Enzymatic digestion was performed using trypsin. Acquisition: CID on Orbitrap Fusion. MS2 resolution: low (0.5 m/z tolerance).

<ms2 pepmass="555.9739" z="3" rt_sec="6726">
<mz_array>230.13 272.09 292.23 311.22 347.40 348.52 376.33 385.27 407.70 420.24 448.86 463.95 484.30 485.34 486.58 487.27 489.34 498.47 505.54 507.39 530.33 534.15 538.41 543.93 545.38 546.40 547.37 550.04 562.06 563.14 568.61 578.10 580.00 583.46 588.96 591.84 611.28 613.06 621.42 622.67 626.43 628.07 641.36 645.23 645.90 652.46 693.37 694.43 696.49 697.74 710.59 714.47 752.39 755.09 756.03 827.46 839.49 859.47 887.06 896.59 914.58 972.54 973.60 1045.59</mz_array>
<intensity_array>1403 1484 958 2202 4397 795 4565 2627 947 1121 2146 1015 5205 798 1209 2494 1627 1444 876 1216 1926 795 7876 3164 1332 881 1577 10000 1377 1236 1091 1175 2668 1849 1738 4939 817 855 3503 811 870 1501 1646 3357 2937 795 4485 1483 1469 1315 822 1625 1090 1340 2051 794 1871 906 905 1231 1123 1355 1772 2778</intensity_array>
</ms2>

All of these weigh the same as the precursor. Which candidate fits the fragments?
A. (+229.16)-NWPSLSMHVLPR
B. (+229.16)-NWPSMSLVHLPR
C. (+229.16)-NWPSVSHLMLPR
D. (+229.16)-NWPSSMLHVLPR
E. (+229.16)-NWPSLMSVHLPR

The peptide is (+229.16)-NWPSLSMHVLPR (A).

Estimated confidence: 0.99
What each peak is:
272.09  y2 +PR
385.27  y3 +L
484.30  y4 +V
621.42  y5 +H
311.22  y5^2
752.39  y6 +M
839.49  y7 +S
420.24  y7^2
347.40  y9^3 +SL
530.33  b2 +(+229.16)-NW
714.47  b4 +PS
827.46  b5 +L
914.58  b6 +S
1045.59  b7 +M
591.84  b8^2 +H
641.36  b9^2 +V
448.86  b6-H2O^2
550.04  p-H2O^3
485.34  y4 13C